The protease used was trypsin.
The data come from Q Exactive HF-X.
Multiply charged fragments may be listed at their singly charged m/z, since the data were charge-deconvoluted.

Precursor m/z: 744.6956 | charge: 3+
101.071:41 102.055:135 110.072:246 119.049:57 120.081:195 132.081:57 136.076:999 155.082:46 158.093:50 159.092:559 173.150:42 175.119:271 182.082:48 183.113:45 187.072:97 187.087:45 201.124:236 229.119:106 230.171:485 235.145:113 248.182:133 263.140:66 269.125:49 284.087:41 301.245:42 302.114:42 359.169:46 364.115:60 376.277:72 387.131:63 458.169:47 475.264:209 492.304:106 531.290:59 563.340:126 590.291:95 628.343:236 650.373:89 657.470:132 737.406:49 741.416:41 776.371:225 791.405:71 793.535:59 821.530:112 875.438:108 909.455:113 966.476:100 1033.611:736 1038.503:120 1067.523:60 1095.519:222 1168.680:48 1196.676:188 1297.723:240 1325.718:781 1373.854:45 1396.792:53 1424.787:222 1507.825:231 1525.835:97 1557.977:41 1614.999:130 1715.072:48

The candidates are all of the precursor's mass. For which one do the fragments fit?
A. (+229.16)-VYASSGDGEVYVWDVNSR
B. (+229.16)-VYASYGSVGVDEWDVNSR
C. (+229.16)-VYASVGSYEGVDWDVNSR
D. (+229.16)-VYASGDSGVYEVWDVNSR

(A)
In terms of matched b and y ions, the counts are 13 for A, 7 for B, 7 for C and 10 for D.

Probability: 0.99
Ions assigned: 102.055: E immonium; 136.076: Y immonium; 158.093: y1-NH3; 159.092: W immonium; 175.119: y1; 230.171: whole tag; 301.245: a1; 359.169: y3-NH3; 475.264: y4; 492.304: b2; 563.340: b3; 590.291: y5; 650.373: b4; 737.406: b5; 776.371: y6; 875.438: y7; 909.455: b7; 966.476: b8; 1038.503: y8; 1067.523: a9; 1095.519: b9